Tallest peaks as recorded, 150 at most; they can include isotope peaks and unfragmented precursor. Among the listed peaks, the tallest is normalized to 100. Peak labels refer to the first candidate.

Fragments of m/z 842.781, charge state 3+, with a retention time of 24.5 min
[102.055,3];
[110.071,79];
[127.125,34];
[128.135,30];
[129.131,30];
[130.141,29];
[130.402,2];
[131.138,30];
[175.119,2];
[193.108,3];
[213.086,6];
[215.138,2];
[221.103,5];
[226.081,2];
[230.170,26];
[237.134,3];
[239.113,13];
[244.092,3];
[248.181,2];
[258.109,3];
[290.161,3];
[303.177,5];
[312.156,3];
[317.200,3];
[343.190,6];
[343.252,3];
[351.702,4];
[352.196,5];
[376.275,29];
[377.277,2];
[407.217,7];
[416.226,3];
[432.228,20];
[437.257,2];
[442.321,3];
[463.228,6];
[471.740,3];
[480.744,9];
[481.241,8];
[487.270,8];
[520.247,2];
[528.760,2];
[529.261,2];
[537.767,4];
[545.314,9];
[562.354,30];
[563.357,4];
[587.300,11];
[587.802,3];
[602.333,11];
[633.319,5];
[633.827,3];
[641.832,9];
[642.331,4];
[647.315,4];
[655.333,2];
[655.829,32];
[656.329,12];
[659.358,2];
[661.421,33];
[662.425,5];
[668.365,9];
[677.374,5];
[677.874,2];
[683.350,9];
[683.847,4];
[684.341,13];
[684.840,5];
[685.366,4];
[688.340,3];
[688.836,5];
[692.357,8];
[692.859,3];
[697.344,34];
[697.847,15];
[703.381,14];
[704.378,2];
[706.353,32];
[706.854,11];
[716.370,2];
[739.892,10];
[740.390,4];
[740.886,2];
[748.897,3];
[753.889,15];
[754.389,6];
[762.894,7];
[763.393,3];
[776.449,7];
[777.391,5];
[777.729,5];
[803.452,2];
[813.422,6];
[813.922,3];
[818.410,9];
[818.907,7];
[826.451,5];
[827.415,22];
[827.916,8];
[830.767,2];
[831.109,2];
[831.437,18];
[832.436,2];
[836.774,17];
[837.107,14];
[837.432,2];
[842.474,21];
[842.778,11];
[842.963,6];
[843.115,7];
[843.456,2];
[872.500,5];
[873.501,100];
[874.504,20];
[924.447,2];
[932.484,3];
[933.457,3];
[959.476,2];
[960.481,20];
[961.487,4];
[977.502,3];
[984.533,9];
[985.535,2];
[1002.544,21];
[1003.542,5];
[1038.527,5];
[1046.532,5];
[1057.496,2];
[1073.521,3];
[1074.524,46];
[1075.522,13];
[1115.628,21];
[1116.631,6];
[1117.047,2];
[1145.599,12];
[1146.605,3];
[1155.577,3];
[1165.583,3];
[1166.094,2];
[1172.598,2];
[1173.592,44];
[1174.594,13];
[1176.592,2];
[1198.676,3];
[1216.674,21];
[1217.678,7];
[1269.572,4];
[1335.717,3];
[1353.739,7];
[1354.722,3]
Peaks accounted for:
imm(E)	102.055
imm(H)	110.071
tag reporter	127.125
tag reporter	128.135
tag reporter	129.131
tag reporter	130.141
tag reporter	131.138
PD internal	213.086
TL internal	215.138
HT-H2O internal	221.103
EN-H2O internal	226.081
whole tag	230.170
VH internal	237.134
HT internal	239.113
EN internal	244.092
QE internal	258.109
PDV internal	312.156
b1	317.200
HTL internal	352.196
y1	376.275
y1 13C	377.277
b2	432.228
y5^2	437.257
HTLE internal	481.241
b3	545.314
y2	562.354
y2 13C	563.357
b4	602.333
b10-NH3^2	647.315
b10^2	655.829
b10^2 13C	656.329
y3	661.421
y3 13C	662.425
y9-H2O^2	668.365
y9^2	677.374
y9^2 13C	677.874
b5-H2O	685.366
b11-H2O^2	697.344
b11-H2O^2 13C	697.847
b5	703.381
b5 13C	704.378
b11^2	706.353
b11^2 13C	706.854
b12-H2O^2	753.889
b12-H2O^2 13C	754.389
b12^2	762.894
b12^2 13C	763.393
y4	776.449
b6-H2O	813.422
b13-H2O^2	818.410
b13-H2O^2 13C	818.907
b13^2	827.415
b13^2 13C	827.916
b6	831.437
b6 13C	832.436
prec-H2O^3	836.774
prec-H2O^3 13C	837.107
prec^3	842.778
prec^3 13C	843.115
prec^3 13C2	843.456
y5	873.501
y5 13C	874.504
b15-H2O^2	924.447
a7	932.484
b15^2	933.457
b7	960.481
b7 13C	961.487
y6-H2O	984.533
y6-H2O 13C	985.535
y6	1002.544
y6 13C	1003.542
a8	1046.532
b8-NH3	1057.496
b8	1074.524
b8 13C	1075.522
y7	1115.628
y7 13C	1116.631
a9	1145.599
a9 13C	1146.605
b9-H2O	1155.577
b9	1173.592
b9 13C	1174.594
y8	1216.674
y8 13C	1217.678
y9-H2O	1335.717
y9	1353.739
Proposed sequence: (+229.16)-SDLGTQENVHTLEPDVWK(+229.16)
Conf.: secure, 99%
Not ruled out: -
Formula: C106[13C]8H178N26[15N]2O36 | Calculated mass: 2525.3168 Da | Explained intensity: 81% | Cleavages seen: 17 of 17 | Species: Gallus gallus | Order not fixed by the main ion series: none

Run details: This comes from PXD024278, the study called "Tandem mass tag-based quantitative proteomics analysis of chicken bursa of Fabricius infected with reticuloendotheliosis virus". Origin (species): Gallus gallus. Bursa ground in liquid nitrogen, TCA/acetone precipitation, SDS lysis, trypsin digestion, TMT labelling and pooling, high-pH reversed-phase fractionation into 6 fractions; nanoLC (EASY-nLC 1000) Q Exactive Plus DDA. Experimental condition: strain: specific-pathogen-free chicken; material: bursa of Fabricius; fraction: 5. Digested with trypsin. Peptides were fragmented with HCD and the spectra were recorded on Q Exactive Plus.